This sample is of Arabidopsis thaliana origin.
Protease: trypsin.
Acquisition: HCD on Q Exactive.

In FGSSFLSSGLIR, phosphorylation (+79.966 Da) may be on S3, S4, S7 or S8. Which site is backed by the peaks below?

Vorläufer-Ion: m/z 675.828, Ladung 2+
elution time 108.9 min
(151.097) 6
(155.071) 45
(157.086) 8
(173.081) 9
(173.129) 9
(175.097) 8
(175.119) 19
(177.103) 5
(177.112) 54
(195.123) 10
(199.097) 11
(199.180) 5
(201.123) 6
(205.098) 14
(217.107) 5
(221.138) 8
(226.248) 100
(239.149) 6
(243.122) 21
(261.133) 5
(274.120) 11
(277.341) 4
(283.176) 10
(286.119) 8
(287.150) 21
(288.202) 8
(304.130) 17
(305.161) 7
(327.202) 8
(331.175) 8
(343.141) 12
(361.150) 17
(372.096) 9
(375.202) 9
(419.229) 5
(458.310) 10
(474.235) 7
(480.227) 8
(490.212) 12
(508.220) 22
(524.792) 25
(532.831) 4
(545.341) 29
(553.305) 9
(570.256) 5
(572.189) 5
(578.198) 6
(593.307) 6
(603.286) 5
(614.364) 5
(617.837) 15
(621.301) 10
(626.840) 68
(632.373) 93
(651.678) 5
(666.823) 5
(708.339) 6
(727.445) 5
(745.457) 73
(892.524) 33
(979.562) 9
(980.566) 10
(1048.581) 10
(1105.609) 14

What is seen for b(3) at 372.096 and y(9) at 979.562 fits S3 and does not fit S4. The assignment to S3 agrees with y(6) at 632.373, y(7) at 745.457 and y(8) at 892.524, while the assignment to S7 does not. The fragment evidence, y(6) at 632.373, y(7) at 745.457 and y(8) at 892.524, agrees with S3 but not with S8. The site is S3, that is, FGS(ph)SFLSSGLIR.

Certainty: confident, 98%
Explained peaks: int(LS-CO) at 173.129; y(1) at 175.119; a(2) at 177.103; int(LS) at 201.123; b(2) at 205.098; b(3)-H3PO4 at 274.120; y(2) at 288.202; b(4)-H3PO4 at 361.150; b(3) at 372.096; y(4) at 458.310; b(5)-H3PO4 at 508.220; y(10)-H3PO4++ at 524.792; y(5) at 545.341; y(11)-H3PO4++ at 553.305; y(6)-H2O at 614.364; b(6)-H3PO4 at 621.301; precursor-H3PO4++ at 626.840; y(6) at 632.373; precursor-H2O++ at 666.823; b(7)-H3PO4 at 708.339; y(7)-H2O at 727.445; y(7) at 745.457; y(8) at 892.524; y(9) at 979.562; y(9) iso1 at 980.566; y(10)-H3PO4 at 1048.581; y(11)-H3PO4 at 1105.609